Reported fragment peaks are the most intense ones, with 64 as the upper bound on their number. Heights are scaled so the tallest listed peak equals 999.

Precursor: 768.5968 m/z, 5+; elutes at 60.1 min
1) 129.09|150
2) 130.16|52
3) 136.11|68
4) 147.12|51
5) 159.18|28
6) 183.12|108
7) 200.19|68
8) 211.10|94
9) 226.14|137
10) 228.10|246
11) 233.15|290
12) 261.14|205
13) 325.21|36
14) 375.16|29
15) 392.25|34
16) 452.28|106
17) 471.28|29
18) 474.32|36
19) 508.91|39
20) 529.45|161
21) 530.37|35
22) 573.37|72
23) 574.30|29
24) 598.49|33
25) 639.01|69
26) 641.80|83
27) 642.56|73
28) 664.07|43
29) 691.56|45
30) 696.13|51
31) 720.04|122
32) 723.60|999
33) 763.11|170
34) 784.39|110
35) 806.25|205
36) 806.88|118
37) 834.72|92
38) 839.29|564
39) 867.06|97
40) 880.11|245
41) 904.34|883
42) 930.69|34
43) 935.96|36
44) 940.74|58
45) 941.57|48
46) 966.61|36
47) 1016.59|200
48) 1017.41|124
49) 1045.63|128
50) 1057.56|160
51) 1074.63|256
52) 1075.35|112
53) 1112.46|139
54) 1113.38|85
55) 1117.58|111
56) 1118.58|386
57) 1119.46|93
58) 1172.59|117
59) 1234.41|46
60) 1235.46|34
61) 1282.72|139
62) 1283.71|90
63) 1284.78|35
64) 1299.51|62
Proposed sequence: INPYMSSPCHIEMILTEKEQIVPKPEEEVAQKK
ID confidence: very high, 99%
Lower-ranked matches: n/a
Modified residues: none
Error: +3.2 ppm
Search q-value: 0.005
Neutral mass: 3837.948 Da
Assignments: y1-H2O = 129.09, imm. Y = 136.11, y1 = 147.12, a2 = 200.19, b2-NH3 = 211.10, b2 = 228.10, b3 = 325.21, b4-NH3 = 471.28, y4 = 474.32, y9++ = 529.45, y5 = 573.37, y5 13C = 574.30, y11++ = 641.80, y12++ = 691.56, y16++ = 940.74, y26+++ = 1016.59, y27+++ = 1045.63, y9 = 1057.56, y28+++ = 1074.63, y19++ or b10-H2O = 1112.46, y30+++ = 1172.59, y21++ = 1234.41, y11 = 1282.72, y11 13C = 1283.71

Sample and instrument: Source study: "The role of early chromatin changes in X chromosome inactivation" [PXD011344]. Sample source (organism): Mus musculus. The proteins had been digested by trypsin. The peptide ions were fragmented by HCD; the mass spectrometer was Orbitrap Fusion. Expect fragment mass errors of up to 0.5 m/z.